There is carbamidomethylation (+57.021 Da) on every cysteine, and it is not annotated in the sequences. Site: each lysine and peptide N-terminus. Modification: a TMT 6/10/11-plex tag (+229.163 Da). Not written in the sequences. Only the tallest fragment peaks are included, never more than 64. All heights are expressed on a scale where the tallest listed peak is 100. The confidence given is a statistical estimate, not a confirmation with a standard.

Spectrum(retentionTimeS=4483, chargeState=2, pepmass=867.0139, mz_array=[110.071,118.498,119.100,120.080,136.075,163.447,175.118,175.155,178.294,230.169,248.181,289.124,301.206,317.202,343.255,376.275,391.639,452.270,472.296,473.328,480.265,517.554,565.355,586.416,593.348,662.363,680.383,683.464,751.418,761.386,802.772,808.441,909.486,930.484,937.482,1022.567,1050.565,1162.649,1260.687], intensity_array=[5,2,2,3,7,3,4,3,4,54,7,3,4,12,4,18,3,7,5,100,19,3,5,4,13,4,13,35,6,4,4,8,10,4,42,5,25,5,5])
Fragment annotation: y1 +K (376.275), y2 +P (473.328), y3 +L (586.416), y4 +P (683.464), b1 +S (317.202), b2 +Y (480.265), b3 +L (593.348), b4 +S (680.383), b5 +A (751.418), b6 +G (808.441), b7 +E (937.482), b8 +I (1050.565), a2 (452.270), a3 (565.355), a7 (909.486), a8 (1022.567), Imm-Y (136.075), intact tag (230.169)
Sequences that fit:
1) SYLSAGEIPLPK: 99%
Mods: only the fixed ones; Molecular formula: C75[13C]8H135N15[15N]2O22; Mass error: -2.5 ppm; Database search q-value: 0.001; Specificity: one end was not made by the enzyme; Residues the ladder does not order: none

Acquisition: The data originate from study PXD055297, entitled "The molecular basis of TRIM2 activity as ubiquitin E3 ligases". The study covers Homo sapiens and Mus musculus. The study identifies ubiquitination substrates of the E3 ligase TRIM2 with ubiquitin-specific proximity labelling and TMT proteomics in transfected HEK293-T cells, maps TMEM106B ubiquitination sites and interactors, and profiles the full proteome of wild type versus TRIM2/TRIM3 double knockout mouse stem cell-derived neurons. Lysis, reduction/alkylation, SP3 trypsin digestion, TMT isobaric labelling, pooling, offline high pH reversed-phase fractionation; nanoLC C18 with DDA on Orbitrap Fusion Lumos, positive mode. Digested with trypsin. The technique used to fragment the peptides was HCD.